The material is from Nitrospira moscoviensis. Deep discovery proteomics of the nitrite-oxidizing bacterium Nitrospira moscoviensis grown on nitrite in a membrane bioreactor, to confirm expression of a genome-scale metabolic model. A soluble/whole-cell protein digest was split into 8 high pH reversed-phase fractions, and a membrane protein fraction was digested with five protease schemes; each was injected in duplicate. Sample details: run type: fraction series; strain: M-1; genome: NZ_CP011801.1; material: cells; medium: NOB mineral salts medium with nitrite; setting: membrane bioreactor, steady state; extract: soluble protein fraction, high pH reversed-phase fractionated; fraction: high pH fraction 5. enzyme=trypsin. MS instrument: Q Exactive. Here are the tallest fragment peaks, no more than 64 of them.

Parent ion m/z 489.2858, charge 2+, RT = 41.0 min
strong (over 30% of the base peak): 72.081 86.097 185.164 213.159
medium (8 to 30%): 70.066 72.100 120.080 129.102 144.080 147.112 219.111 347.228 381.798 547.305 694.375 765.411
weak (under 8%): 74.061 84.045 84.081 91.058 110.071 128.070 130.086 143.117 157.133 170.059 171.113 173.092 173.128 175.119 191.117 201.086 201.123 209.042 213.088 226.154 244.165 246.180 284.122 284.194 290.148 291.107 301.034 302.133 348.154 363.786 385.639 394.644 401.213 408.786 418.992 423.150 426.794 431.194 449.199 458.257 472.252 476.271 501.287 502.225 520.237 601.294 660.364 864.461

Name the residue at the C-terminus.
Residue: lysine (K).

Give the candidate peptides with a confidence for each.
LVAFAETVK, probability 99%

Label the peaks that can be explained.
86.097 = imm. L/I, 185.164 = a2, 72.081 = imm. V, 213.159 = b2, 765.411 = y7, 129.102 = y1-H2O, 219.111 = internal-AF, 147.112 = y1, 120.080 = imm. F, 347.228 = y3, 547.305 = y5, 694.375 = y6, 191.117 = internal-AF-CO, 246.180 = y2, 302.133 = internal-AET, 290.148 = internal-AFA, 84.081 = imm. K-NH3, 284.122 = internal-AET-H2O, 201.086 = internal-AE, 130.086 = y1-NH3, 173.128 = internal-TV-CO, 348.154 = internal-FAE, 284.194 = b3, 476.271 = y4, 143.117 = internal-VA-CO, 449.199 = internal-FAET, 458.257 = y4-H2O, 171.113 = internal-VA, 84.045 = imm. E-H2O, 201.123 = internal-TV, 74.061 = imm. T, 173.092 = internal-AE-CO